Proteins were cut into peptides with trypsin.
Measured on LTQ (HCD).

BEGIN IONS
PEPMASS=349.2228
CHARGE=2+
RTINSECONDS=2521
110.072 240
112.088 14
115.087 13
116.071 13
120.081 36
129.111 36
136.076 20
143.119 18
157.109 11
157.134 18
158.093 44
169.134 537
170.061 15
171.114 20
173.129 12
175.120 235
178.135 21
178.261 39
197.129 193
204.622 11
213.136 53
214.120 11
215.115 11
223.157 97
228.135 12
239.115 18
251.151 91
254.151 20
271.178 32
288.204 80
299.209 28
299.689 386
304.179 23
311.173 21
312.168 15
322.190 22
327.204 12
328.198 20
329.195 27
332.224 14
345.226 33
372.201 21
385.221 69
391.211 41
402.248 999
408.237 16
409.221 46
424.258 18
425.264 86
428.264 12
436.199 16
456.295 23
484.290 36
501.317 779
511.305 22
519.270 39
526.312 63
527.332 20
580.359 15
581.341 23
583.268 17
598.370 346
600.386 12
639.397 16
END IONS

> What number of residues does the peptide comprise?
7 residues in total.

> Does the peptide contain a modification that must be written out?
No, none.

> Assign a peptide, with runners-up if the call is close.
VPVGGIR
Est. probability: 0.99

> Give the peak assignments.
y1 at 175.120, y2 at 288.204, y3 at 345.226, y4 at 402.248, y5 at 501.317, y6 at 598.370, y6 2+ at 299.689, b2 at 197.129, y1-H2O at 157.109, y1-NH3 at 158.093, y2-NH3 at 271.178, y3-NH3 at 328.198, y4-NH3 at 385.221, y5-NH3 at 484.290, y6-NH3 at 581.341, a2 at 169.134, internal-GI-CO at 143.119, internal-GI at 171.114, internal-VGG at 214.120, internal-GGI at 228.135, internal-PVG at 254.151, internal-PVGG at 311.173, internal-VGGI at 327.204, internal-PVGGI at 424.258, imm. R-NH3 at 112.088
Probably co-isolated: HLASLTHIR/3 at m/z 349.88, with b2 at 251.151, b3 at 322.190, b4 at 409.221, y3 at 425.264, y4 at 526.312, y5 at 639.397